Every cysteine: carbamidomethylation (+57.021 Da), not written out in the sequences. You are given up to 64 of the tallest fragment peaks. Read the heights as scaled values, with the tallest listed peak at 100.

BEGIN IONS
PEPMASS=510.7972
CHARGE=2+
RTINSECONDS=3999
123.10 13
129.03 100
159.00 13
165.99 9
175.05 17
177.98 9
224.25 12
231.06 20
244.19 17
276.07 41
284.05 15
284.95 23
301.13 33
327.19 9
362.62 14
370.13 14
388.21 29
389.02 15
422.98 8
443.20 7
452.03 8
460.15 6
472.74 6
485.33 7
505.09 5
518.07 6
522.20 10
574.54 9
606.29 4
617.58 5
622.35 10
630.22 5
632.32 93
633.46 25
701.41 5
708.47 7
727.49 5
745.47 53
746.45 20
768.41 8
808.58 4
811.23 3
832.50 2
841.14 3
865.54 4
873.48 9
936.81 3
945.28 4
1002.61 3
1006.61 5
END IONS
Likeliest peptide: FKIPFSGPK
How sure: 99%
Elemental formula: C51H77N11O11 | Mass error: -0.5 ppm | Explained intensity: 57% | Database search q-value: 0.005 | From protein: AHNAK nucleoprotein (ahnak, F1QZ50) | Species: Danio rerio
Peak assignments: 244.19 is y2+, 301.13 is y3+, 388.21 is y4+, 632.32 is y6+, 745.47 is y7+, 873.48 is y8+, 276.07 is b2+, 129.03 is y1-H2O+, 284.05 is y3-NH3+, 370.13 is y4-H2O+, 727.49 is y7-H2O+, 746.45 is y7+ iso1

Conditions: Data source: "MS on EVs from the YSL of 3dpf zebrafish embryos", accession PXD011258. The biological source of the sample is Danio rerio. The study characterises extracellular vesicles (exosomes) in zebrafish using CD63-pHluorin as a marker. EVs from cultured zebrafish fibroblasts were profiled first. Then EVs from dissociated 3 dpf embryos expressing CD63-pHluorin in the yolk syncytial layer were enriched by GFP-trap and compared with a background pull-down from non-expressing control embryos. Proteolytic enzyme: trypsin. Instrument used: LTQ Orbitrap. Fragmentation used: HCD. Low-resolution MS/MS; allow 0.5 m/z on fragment masses.